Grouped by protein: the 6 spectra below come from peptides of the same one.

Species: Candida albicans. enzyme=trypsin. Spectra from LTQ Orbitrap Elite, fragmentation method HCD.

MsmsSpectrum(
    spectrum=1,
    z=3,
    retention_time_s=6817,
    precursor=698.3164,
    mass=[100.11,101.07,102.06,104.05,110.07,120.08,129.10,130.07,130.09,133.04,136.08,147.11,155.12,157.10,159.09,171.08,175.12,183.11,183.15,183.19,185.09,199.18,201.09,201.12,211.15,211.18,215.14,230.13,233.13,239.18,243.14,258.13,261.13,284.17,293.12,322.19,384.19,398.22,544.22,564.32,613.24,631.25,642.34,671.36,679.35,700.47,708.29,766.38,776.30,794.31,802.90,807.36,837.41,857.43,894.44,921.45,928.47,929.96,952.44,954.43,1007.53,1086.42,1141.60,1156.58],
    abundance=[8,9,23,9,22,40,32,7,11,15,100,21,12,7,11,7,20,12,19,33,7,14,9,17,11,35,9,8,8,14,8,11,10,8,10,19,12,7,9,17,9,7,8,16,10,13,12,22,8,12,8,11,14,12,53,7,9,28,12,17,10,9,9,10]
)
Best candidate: C[Carbamidomethyl]PSAQSYYELGASDLEFR (99%)
Peak assignments:
101.07: immonium Q
102.06: immonium E
120.08: immonium F
133.04: a1
136.08: immonium Y
175.12: y1
322.19: y2
384.19: int(PSAQ)
544.22: b5
564.32: y4
613.24: b6-H2O
631.25: b6
679.35: y5
766.38: y6
776.30: b7-H2O
794.31: b7
837.41: y7
894.44: y8
1007.53: y9
1086.42: b9

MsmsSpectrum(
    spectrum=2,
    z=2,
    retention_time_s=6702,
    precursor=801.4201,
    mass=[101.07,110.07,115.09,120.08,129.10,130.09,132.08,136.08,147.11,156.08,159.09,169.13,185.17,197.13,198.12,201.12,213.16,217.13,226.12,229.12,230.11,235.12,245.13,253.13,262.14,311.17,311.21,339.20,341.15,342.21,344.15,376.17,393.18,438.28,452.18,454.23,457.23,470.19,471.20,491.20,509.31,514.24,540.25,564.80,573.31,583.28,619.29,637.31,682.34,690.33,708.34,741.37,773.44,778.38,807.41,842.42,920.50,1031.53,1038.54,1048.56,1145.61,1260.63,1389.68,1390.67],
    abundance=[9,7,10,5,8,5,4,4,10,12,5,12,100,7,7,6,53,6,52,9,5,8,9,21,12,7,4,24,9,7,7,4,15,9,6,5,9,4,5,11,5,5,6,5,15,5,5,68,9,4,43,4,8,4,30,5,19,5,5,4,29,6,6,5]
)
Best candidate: LVEDPQIVAPFMDK (99%)
Peak assignments:
101.07: immonium Q
120.08: immonium F
129.10: y1-H2O
130.09: y1-NH3
147.11: y1
185.17: a2
198.12: int(PQ-CO)
201.12: int(VE-CO)
213.16: b2
217.13: int(PF-CO)
226.12: int(PQ)
229.12: int(VE)
245.13: int(PF)
262.14: y2
339.20: int(PQI)
341.15: int(DPQ)
342.21: b3
344.15: int(VED)
376.17: int(PFM)
393.18: y3
438.28: int(PQIV)
454.23: int(DPQI)
457.23: b4
470.19: int(EDPQ)
491.20: int(PFMD)
509.31: int(PQIVA)
540.25: y4
564.80: y10-NH3^2+
573.31: y10^2+
619.29: y5-H2O
637.31: y5
682.34: b6
690.33: y6-H2O
708.34: y6
807.41: y7
920.50: y8
1031.53: y9-NH3
1048.56: y9
1145.61: y10
1260.63: y11
1389.68: y12

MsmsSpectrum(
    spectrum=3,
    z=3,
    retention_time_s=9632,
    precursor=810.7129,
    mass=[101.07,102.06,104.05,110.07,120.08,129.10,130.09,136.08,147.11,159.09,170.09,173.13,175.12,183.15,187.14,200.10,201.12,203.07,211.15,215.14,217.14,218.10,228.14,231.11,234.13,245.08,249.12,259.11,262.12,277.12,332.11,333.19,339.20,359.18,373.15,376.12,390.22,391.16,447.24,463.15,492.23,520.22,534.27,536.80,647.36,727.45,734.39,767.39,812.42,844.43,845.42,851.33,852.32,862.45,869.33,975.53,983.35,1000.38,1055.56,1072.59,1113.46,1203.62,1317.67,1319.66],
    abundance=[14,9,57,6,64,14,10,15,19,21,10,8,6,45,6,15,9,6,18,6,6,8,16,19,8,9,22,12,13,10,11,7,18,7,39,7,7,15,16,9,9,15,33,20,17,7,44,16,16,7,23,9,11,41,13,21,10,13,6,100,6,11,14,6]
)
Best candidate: EFNFSDEMINMPIQSLSGGWK (99%)
Peak assignments:
101.07: immonium Q
102.06: a1
104.05: immonium M
120.08: immonium F
129.10: y1-H2O
130.09: y1-NH3
147.11: y1
159.09: immonium W
173.13: int(SL-CO)
183.15: int(PI-CO)
201.12: int(SL)
203.07: int(SD)
211.15: int(PI)
228.14: int(IN)
234.13: int(FN-CO)
245.08: int(DE)
249.12: a2
259.11: b2-H2O
262.12: int(FN)
277.12: b2
332.11: int(SDE)
333.19: y2
339.20: int(PIQ)
359.18: int(MIN)
373.15: b3-H2O
376.12: int(DEM)
390.22: y3
391.16: b3
447.24: y4
463.15: int(SDEM)
520.22: b4-H2O
534.27: y5
536.80: y10^2+
647.36: y6
734.39: y7
844.43: y8-H2O
845.42: y8-NH3
851.33: b7-H2O
852.32: b7-NH3
862.45: y8
869.33: b7
975.53: y9
983.35: b8-NH3
1000.38: b8
1055.56: y10-NH3
1072.59: y10
1113.46: b9
1203.62: y11
1317.67: y12

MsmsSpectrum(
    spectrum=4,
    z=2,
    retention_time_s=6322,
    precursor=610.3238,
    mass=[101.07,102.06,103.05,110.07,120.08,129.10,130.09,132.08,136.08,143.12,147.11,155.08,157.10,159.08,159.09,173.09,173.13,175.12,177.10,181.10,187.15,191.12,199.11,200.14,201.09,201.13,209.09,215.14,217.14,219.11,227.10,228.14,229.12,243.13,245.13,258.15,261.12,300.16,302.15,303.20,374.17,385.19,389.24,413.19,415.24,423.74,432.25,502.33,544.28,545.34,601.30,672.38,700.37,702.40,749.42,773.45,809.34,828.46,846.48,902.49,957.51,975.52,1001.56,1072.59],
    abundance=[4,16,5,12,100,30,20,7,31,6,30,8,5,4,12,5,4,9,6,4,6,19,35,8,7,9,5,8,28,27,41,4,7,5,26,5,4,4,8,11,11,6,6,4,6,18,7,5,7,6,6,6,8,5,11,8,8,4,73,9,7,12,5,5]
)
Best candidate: FPEPGFLEGVK (99%)
Peak assignments:
102.06: immonium E
120.08: immonium F
129.10: y1-H2O
130.09: y1-NH3
147.11: y1
155.08: int(PG)
157.10: int(GV)
199.11: int(PE-CO)
209.09: int(PE-H2O)
215.14: int(LE-CO)
217.14: a2
227.10: int(PE)
243.13: int(LE)
245.13: b2
300.16: int(LEG)
302.15: int(PGF)
303.20: y3
374.17: b3
415.24: int(PGFL)
423.74: y8^2+
432.25: y4
544.28: int(PGFLE)
601.30: int(PGFLEG)
749.42: y7
828.46: y8-H2O
846.48: y8
957.51: y9-H2O
975.52: y9

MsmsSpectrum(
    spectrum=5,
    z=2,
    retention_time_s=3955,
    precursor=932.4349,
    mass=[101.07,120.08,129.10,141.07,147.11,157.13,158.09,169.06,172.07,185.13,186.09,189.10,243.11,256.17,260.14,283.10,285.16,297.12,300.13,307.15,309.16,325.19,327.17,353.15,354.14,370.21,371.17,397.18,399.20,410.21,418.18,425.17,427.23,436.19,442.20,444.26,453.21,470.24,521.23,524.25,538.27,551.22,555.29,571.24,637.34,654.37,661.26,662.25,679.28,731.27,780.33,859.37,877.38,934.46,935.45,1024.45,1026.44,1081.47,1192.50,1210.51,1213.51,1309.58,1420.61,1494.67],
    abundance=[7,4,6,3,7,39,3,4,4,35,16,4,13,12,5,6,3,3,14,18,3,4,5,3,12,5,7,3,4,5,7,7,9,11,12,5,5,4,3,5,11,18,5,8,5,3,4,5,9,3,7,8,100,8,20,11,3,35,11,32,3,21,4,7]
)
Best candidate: AIANGQVEGFPTQDEC[Carbamidomethyl]K (99%)
Peak assignments:
101.07: immonium Q
120.08: immonium F
129.10: y1-H2O
147.11: y1
157.13: a2
158.09: int(AN-CO)
172.07: int(NG)
185.13: b2
186.09: int(AN)
243.11: int(ANG)
256.17: b3
285.16: int(GQV)
300.13: int(NGQ)
307.15: y2
309.16: int(PTQ-H2O)
327.17: int(PTQ)
370.21: b4
371.17: int(ANGQ)
399.20: int(NGQV)
410.21: b5-NH3
418.18: y3-H2O
427.23: b5
436.19: y3
442.20: int(PTQD)
538.27: b6-NH3
551.22: y4
555.29: b6
571.24: int(PTQDE)
637.34: b7-NH3
654.37: b7
661.26: y5-H2O
662.25: y5-NH3
679.28: y5
731.27: int(PTQDEC[Carbamidomethyl])
780.33: y6
859.37: y7-H2O
877.38: y7
1024.45: y8
1081.47: y9
1192.50: y10-H2O
1210.51: y10
1309.58: y11
1420.61: y12-NH3
1494.67: y13

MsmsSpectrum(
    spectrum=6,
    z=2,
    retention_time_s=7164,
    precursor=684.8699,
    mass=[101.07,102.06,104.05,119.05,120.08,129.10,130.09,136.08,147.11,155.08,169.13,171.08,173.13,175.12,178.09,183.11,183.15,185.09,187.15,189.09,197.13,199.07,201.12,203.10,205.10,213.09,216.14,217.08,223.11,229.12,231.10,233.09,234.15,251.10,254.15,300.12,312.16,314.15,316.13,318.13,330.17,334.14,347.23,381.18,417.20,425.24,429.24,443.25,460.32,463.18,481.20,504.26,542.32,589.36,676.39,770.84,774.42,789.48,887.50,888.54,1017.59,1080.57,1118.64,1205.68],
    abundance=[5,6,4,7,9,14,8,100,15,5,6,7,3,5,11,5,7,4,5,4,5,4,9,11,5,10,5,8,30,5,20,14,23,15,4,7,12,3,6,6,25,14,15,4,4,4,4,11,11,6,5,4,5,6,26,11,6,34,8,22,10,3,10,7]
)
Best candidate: YSTEVLSELLSK (99%)
Peak assignments:
102.06: immonium E
129.10: y1-H2O
130.09: y1-NH3
136.08: immonium Y
147.11: y1
171.08: int(ST-H2O)
173.13: int(LS-CO)
183.11: int(LS-H2O)
189.09: int(ST)
199.07: int(SE-H2O)
201.12: int(LS)
203.10: int(TE-CO)
213.09: int(TE-H2O)
216.14: y2-H2O
217.08: int(SE)
223.11: a2
229.12: int(EV)
231.10: int(TE)
233.09: b2-H2O
234.15: y2
251.10: b2
300.12: int(STE-H2O)
312.16: int(TEV-H2O)
318.13: int(STE)
330.17: int(TEV)
334.14: b3-H2O
347.23: y3
429.24: int(EVLS)
443.25: int(TEVL)
460.32: y4
463.18: b4-H2O
481.20: b4
589.36: y5
676.39: y6
789.48: y7
888.54: y8
1017.59: y9
1118.64: y10
1205.68: y11

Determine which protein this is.
Elongation factor 3 (CEF3, P25997).

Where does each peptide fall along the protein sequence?
YSTEVLSELLSK (9-20), LVEDPQIVAPFMDK (279-292), AIANGQVEGFPTQDECK (478-494), EFNFSDEMINMPIQSLSGGWK (534-554), CPSAQSYYELGASDLEFR (637-654), FPEPGFLEGVK (655-665).

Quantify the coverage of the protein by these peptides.
Of the 1050 residues in the protein, the peptides cover 93, or 9%.